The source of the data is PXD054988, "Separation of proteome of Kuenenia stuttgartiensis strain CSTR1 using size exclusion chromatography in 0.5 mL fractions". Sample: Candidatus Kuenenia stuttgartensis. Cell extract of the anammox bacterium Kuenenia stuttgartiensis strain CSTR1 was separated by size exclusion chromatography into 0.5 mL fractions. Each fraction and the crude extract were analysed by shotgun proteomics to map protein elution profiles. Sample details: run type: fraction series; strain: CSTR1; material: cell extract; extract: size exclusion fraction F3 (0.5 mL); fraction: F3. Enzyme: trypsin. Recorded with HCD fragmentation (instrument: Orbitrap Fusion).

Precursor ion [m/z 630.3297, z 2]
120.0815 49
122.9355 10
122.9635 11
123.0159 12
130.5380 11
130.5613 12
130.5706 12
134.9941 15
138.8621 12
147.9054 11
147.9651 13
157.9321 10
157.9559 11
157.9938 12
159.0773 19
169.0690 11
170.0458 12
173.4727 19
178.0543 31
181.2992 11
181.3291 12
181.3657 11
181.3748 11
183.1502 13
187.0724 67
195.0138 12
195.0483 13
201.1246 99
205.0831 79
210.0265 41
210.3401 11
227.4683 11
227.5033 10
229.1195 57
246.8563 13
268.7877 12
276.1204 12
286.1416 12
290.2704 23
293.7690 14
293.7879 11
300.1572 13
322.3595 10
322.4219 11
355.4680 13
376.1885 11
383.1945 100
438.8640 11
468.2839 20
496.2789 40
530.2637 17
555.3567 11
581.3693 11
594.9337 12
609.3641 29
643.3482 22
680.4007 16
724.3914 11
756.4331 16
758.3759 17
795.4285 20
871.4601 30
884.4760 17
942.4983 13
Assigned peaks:
y2 205.0831
y3 276.1204
y9 884.4760
b2 229.1195
b3 376.1885
b6 643.3482
b7 758.3759
b8 871.4601
y2-H2O 187.0724
a2 201.1246
LGD internal 286.1416
LAD internal 300.1572
PLGD internal 383.1945
PLGDI internal 496.2789
PLGDIL internal 609.3641
imm. F 120.0815
Peptide call: DIFPLGDILADA (firm, 98%)
Elemental formula: C58H90N12O19
Calculated mass: 1258.6445 Da
Precursor error: +0.3 ppm
Share of listed intensity explained: 50%
Bond coverage: 7 of 11
From protein: Putative hydroxylamine oxidoreductase hao (hao, Q1Q5N7)
Residues the ladder does not order: D1-I2, P4-G6, D11-A12